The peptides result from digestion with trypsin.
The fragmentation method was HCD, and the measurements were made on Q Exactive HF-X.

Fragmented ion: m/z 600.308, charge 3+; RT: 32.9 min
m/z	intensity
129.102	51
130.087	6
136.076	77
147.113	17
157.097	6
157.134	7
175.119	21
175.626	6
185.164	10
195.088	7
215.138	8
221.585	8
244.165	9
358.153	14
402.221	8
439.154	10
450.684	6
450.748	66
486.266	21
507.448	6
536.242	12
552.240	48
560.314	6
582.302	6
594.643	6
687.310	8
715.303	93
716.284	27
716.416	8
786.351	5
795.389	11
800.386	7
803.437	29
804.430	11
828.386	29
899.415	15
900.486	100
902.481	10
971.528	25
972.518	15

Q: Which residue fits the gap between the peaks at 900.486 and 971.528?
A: Spacing 71.042 -> alanine (A), residue mass 71.037.

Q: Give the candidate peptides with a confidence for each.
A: HGDEIYIAPSGVQKER - confident

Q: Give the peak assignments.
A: 900.486 (y_8) | 715.303 (b_6) | 136.076 (immonium Y) | 450.748 (y_8^2+) | 129.102 (int. GV-CO) | 552.240 (b_5) | 803.437 (y_7) | 828.386 (b_7) | 971.528 (y_9) | 486.266 (y_9^2+) | 175.119 (y_1) | 899.415 (b_8) | 358.153 (b_6^2+) | 439.154 (b_4) | 402.221 (y_7^2+) | 687.310 (a_6) | 195.088 (b_2) | 560.314 (y_4) | 157.097 (int. GV)

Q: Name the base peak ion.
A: Assignment for m/z 900.486: y_8, i.e. the last 8 residues (PSGVQKER), charge 1+.

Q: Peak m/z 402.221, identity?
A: That's y_7^2+ at m/z 402.221, in other words the last 7 residues (SGVQKER), charge 2+.

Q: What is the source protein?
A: Methylthioribulose-1-phosphate dehydratase (APIP, Q96GX9), residues 52 to 67.

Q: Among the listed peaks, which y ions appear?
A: y1, y4, y7, y8 and y9.